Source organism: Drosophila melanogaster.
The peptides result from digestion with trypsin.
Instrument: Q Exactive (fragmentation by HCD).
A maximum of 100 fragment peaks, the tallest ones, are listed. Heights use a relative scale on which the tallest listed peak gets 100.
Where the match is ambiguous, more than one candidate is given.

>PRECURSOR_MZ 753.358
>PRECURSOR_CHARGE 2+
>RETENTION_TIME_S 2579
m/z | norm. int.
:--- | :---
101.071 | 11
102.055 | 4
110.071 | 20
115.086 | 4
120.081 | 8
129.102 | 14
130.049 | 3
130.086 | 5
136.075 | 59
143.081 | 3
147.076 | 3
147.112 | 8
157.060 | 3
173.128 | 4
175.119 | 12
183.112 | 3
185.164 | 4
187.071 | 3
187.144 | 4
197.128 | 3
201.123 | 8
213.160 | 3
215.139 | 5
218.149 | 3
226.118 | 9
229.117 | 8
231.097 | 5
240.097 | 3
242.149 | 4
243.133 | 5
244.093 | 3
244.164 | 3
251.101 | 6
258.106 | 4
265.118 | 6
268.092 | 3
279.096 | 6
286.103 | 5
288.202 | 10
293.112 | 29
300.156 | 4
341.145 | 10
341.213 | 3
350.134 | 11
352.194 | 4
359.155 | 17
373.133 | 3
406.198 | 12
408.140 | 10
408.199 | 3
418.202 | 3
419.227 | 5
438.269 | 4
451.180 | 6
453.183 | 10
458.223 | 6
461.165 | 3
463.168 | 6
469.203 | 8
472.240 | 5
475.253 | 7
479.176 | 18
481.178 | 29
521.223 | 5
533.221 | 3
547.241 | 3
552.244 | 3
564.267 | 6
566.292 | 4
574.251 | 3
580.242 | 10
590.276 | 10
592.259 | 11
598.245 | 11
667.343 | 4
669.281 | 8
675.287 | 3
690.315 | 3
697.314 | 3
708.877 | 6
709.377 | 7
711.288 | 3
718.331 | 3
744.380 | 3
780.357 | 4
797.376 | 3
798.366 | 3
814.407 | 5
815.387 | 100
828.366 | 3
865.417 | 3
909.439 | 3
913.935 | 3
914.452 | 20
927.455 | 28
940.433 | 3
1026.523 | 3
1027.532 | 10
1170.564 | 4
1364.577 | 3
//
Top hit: ADYELVPQDQEAK
Conf.: near certain
Theoretical neutral mass: 1504.7046 Da; Intensity explained: 51%; Cleavages seen: 10 of 12; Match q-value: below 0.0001; Protein: Mitochondrial ribosomal protein S34 (mRpS34, Q9VV39); Protein positions: 94-106
Marked peaks: 101.071 = Imm-Q | 102.055 = Imm-E | 129.102 = y1-H2O | 130.086 = y1-NH3 | 136.075 = Imm-Y | 147.112 = y1 | 187.071 = b2 | 201.123 = y2-NH3 | 218.149 = y2 | 341.145 = PQD internal | 350.134 = b3 | 373.133 = DQE internal | 406.198 = YEL internal | 408.140 = DYE internal | 408.199 = y7²⁺ | 438.269 = LVPQ internal | 451.180 = a4 | 458.223 = y4-NH3 | 461.165 = b4-H2O | 469.203 = PQDQ internal | 475.253 = y4 | 479.176 = b4 | 521.223 = DYEL internal | 564.267 = a5 | 574.251 = b5-H2O | 590.276 = y5 | 592.259 = b5 | 598.245 = PQDQE internal | 669.281 = PQDQEA internal | 718.331 = y6 | 797.376 = y7-H2O | 798.366 = y7-NH3 | 815.387 = y7 | 914.452 = y8 | 1027.532 = y9